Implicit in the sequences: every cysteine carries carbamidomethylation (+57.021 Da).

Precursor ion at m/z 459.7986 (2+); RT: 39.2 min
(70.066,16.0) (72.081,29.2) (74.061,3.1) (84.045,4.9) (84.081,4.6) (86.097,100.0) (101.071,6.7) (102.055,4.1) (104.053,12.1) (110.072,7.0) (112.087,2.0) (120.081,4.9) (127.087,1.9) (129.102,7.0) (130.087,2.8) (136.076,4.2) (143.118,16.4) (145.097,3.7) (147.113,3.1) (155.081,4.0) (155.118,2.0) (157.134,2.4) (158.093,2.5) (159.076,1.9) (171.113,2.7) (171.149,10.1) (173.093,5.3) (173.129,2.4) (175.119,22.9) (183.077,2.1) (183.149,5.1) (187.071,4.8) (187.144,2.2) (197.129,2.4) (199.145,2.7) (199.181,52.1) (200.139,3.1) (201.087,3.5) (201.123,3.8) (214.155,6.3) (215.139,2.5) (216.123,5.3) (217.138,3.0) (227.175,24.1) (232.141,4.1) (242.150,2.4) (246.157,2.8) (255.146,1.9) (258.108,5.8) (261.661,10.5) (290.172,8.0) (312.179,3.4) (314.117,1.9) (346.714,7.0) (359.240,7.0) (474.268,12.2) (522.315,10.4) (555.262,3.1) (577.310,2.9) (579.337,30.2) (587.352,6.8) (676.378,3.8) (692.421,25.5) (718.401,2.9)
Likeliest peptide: LLLGPLHR
How sure: confident, 99%
Chemical formula: C43H75N13O9
Theoretical neutral mass: 917.5811 Da
Precursor mass error: +1.7 ppm
Cleavages seen: 5 of 7
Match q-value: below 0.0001
Protein match: NADH-quinone oxidoreductase subunit L (OGH68_21460, A0ABY6IAN8)
Peaks accounted for: 70.066 (P immonium), 86.097 (L/I immonium), 110.072 (H immonium), 112.087 (R-17 immonium), 127.087 (GP-28 internal), 143.118 (LG-28 internal), 155.081 (GP internal), 158.093 (y1-17), 171.113 (LG internal), 175.119 (y1), 199.181 (a2), 227.175 (b2), 261.661 (y4^2), 290.172 (y5^2), 312.179 (y2), 346.714 (y6^2), 522.315 (y4), 579.337 (y5), 692.421 (y6)

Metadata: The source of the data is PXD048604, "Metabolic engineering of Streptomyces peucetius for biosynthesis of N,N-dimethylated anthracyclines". The specimen is from Streptomyces peucetius subsp. caesius. Cleavage enzyme: trypsin. Which instrument and fragmentation? Q Exactive HF and HCD.